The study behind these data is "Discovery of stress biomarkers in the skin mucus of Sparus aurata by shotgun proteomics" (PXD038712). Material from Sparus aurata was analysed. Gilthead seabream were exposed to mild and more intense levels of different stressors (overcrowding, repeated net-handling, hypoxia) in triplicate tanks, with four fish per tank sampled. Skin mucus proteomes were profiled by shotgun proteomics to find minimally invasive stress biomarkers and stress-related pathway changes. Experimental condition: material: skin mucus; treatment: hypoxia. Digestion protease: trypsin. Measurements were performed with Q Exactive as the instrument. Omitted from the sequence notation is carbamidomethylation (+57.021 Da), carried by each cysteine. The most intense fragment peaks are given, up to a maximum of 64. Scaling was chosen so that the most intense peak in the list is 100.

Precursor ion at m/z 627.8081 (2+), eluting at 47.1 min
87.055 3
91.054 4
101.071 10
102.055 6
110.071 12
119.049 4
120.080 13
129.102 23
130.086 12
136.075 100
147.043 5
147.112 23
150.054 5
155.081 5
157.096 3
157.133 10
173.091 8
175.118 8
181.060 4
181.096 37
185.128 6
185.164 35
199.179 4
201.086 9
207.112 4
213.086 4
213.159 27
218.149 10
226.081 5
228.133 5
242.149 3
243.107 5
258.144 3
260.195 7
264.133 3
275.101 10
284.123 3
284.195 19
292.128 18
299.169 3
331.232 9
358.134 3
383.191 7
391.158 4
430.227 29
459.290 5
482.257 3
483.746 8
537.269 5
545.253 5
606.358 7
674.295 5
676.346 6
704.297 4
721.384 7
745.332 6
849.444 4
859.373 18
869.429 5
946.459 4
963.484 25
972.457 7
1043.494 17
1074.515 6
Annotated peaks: imm N = 87.055, imm Q = 101.071, imm F = 120.080, y1-H2O = 129.102, y1-NH3 = 130.086, imm Y = 136.075, y1 = 147.112, y2 = 260.195, a2 = 264.133, b2-NH3 = 275.101, b2 = 292.128, y3 = 331.232, internal NQD = 358.134, internal QDF = 391.158, y4 = 459.290, y9-H2O++ = 537.269, y5 = 606.358, y6 = 721.384, y7 = 849.444, y8-NH3 = 946.459, y8 = 963.484, y9-NH3 = 1074.515
Sequence: YQNQDFQALK - 0.99
Mods: none
Chemical formula: C56H83N15O18
Intensity explained: 44%
Bonds covered: 8 of 9
Measured neutral mass: 1253.602 Da
Residues whose order the peaks leave open: Y1-Q2